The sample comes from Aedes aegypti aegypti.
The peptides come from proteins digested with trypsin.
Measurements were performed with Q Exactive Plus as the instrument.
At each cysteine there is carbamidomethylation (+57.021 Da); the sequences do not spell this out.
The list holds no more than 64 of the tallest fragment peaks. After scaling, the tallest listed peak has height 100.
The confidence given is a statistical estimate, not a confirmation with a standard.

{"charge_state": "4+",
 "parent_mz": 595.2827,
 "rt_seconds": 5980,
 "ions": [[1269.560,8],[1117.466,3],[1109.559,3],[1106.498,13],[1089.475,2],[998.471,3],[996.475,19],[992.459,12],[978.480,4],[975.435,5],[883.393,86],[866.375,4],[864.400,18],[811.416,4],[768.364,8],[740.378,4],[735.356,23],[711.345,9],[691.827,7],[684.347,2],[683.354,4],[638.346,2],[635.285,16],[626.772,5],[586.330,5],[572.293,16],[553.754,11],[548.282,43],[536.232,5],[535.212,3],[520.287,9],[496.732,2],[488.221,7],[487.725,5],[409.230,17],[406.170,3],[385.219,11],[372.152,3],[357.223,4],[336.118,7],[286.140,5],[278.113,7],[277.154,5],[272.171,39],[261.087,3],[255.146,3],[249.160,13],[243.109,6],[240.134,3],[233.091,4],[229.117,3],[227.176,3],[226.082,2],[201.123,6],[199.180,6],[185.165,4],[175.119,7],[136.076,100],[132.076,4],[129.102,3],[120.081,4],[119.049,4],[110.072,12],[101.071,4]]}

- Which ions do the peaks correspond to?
  immonium Y 136.08
b7 883.39
b4 548.28
y2 272.17
y5 735.36
b8 996.48
y6 864.40
y3 409.23
y9^2+ 635.29
y4 572.29
y8 1106.50
internal IY-28 249.16
y7 992.46
immonium H 110.07
b3 385.22
y8^2+ 553.75
b5 711.35
a4 520.29
b6 768.36
y9 1269.56
y10^2+ 691.83
y1 175.12
internal YN 278.11
internal YGD 336.12
y7-17^2+ 488.22
internal NQ 243.11
internal II-28 199.18
internal EV-28 201.12
internal GDI 286.14
internal IY 277.15
y7-17 975.44
y9-17^2+ 626.77
y7-18^2+ 487.73
b7-17 866.38
a3 357.22
a5 683.35
immonium Q 101.07
internal NQE 372.15
internal EV 229.12
internal YNQE 535.21
b9 1109.56
internal II 227.18
y2-17 255.15
internal YNQ 406.17
y8-17 1089.48
y7^2+ 496.73

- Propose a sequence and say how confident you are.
  REVYYGDIIYNQEYYHPR
Posterior probability: 99%

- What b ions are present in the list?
  b3, b4, b5, b6, b7, b8 and b9.

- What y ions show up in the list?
  y1, y2, y3, y4, y5, y6, y7, y8, y9 and y10.

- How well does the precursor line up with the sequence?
  With a calculated m/z of 595.2855, the error comes to -4.6 ppm.

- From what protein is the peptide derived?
  Vitellogenin-A1 (VGA1, Q16927), residues 2000 to 2017; the same sequence is also encoded elsewhere (other genes: 1).